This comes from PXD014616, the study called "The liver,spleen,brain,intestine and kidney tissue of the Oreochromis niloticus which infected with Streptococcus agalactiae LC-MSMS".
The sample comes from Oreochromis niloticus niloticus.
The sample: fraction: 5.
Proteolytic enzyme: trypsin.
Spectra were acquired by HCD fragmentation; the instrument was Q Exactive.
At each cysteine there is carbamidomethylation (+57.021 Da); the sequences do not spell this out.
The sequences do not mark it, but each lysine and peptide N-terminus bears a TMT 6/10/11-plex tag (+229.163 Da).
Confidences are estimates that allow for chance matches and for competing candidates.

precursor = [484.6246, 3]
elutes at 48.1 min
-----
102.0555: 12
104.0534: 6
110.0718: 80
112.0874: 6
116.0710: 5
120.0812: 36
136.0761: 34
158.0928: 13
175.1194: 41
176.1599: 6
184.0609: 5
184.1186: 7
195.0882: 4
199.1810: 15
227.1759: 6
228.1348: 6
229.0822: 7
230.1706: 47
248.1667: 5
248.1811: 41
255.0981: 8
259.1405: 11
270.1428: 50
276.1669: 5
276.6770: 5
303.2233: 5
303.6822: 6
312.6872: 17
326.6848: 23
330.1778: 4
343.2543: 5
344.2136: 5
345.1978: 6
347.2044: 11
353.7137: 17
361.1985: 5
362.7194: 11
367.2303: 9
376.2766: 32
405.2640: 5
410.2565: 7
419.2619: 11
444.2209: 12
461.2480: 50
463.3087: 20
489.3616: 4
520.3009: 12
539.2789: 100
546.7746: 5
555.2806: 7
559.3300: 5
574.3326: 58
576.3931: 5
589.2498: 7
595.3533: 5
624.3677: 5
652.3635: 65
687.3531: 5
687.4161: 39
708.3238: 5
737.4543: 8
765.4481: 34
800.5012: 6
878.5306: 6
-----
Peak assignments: 175.12 y1, 276.17 y2, 347.20 y3, 461.25 y4, 574.33 y5, 687.42 y6, 344.21 y6^2+, 800.50 y7, 367.23 b1, 184.12 b1^2+, 539.28 b3, 270.14 b3^2+, 652.36 b4, 326.68 b4^2+, 765.45 b5, 878.53 b6, 158.09 y1-NH3, 259.14 y2-NH3, 330.18 y3-NH3, 444.22 y4-NH3, 624.37 a4, 737.45 a5, 199.18 int. LL-CO, 227.18 int. LL, 228.13 int. LN, 110.07 immonium H, 112.09 immonium R-NH3, 230.17 intact tag
Proposed peptide: HGDLLLLNATR, probability 0.99
Calculated mass: 1450.8459 Da
Precursor error: +4.2 ppm
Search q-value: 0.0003
Protein match: Probable imidazolonepropionase (AMDHD1, I3KMY6)
Organism: Oreochromis niloticus
Residues whose order the peaks leave open: G2-D3